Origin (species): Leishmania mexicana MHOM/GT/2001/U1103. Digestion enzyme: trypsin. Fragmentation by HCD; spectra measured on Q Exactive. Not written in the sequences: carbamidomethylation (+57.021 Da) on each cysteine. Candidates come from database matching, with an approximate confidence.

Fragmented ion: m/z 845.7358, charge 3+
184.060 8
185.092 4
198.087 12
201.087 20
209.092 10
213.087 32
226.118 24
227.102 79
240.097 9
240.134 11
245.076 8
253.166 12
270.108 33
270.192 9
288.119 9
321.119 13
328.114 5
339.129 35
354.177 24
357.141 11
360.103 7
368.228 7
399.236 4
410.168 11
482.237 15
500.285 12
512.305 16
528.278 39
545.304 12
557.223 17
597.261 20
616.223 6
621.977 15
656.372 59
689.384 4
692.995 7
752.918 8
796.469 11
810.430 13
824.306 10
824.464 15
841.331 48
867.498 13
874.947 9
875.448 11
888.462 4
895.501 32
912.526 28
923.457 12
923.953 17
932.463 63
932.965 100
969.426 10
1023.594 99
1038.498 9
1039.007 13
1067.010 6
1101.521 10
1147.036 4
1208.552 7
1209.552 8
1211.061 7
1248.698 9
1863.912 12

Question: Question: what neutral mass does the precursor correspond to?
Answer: The expression (m/z − 1.00728) × 3 evaluates to 2534.186 Da.

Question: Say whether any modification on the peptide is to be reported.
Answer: No modification to report.

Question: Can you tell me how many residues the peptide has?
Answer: Residue count: 23.

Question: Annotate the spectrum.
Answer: 270.192 [b2 +LR], 399.236 [b3 +E], 528.278 [b4 +E], 656.372 [b5 +K], 824.464 [b7 +PA], 895.501 [b8 +A], 1023.594 [b9 +K], 512.305 [b9 2+], 1248.698 [b11 +PQ], 752.918 [b13 2+ +QQ], 810.430 [b14 2+ +D], 874.947 [b15 2+ +E], 1863.912 [b16 +D], 932.463 [b16 2+], 1038.498 [b18 2+ +PD], 1067.010 [b19 2+ +G], 227.102 [y2-H2O], 557.223 [y6-H2O], 253.166 [b2-NH3], 923.457 [b16-H2O 2+], 923.953 [b16-NH3 2+], 1101.521 [b20-H2O 2+], 500.285 [a4], 796.469 [a7], 185.092 [DP-CO internal], 201.087 [AE internal], 213.087 [DP internal], 226.118 [PQ internal], 240.134 [PAA internal], 245.076 [DE internal], 270.108 [PDG internal], 288.119 [SAE internal], 328.114 [DPD internal], 354.177 [PQQ internal], 357.141 [PDGS internal], 360.103 [DED internal], 368.228 [KPAA internal], 482.237 [PQQQ internal], 597.261 [PQQQD internal], 875.448 [b15 2+ 13C], 932.965 [b16 2+ 13C], 1039.007 [b18 2+ 13C]

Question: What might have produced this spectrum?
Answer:
1. LREEKPAAKPQQQDEDPDGSAEP, probability 99%

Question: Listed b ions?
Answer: b2, b3, b4, b5, b7, b8, b9, b11, b13, b14, b15, b16, b18 and b19.

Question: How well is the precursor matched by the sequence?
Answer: The computed m/z is 845.7368; the error is therefore -1.2 ppm.